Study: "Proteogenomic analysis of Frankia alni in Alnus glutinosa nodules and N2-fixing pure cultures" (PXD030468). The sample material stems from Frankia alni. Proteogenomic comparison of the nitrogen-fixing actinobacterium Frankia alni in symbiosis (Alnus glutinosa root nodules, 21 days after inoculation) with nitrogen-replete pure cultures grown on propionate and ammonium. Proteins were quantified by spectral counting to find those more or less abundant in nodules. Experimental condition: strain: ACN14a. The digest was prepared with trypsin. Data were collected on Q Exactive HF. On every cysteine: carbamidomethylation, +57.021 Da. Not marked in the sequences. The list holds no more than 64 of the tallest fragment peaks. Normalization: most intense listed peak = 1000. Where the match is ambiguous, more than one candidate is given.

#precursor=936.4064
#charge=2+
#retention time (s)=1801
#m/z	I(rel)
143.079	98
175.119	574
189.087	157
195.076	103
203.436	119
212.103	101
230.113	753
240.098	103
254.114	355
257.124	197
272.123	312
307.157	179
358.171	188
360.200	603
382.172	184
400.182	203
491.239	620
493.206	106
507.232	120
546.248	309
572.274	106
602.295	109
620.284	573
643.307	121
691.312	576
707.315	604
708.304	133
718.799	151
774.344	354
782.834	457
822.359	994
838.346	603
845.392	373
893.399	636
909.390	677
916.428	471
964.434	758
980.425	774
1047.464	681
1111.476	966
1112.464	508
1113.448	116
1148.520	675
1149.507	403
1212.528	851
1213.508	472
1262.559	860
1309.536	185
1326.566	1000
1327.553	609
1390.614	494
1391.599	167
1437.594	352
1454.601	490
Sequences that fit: {"STTQQNTM(ox)AAMAEMGQR": "medium", "STTQQNTMAAM(ox)AEMGQR": "very low"}
Protein's organism: Frankia alni; Observed mass: 1870.798 Da
Annotated peaks, taking the likeliest candidate: y1 = 175.119, y3 = 360.200, y4 = 491.239, y5 = 620.284, y6 = 691.312, y7 = 822.359, y8 = 893.399, y9 = 964.434, y10 = 1111.476, y11 = 1212.528, y12 = 1326.566, y13 = 1454.601, b2 = 189.087, b5 = 546.248, y10-CH4SO = 1047.464, y11-CH4SO = 1148.520, y12-CH4SO = 1262.559, y12-NH3 = 1309.536, y13-CH4SO = 1390.614, y13-NH3 = 1437.594, y13-H2O^2 = 718.799, y14-H2O^2 = 782.834, b3-H2O = 272.123, b4-H2O = 400.182, internal TQ-H2O = 212.103, internal TQ = 230.113, internal QQ = 257.124, internal TQQ = 358.171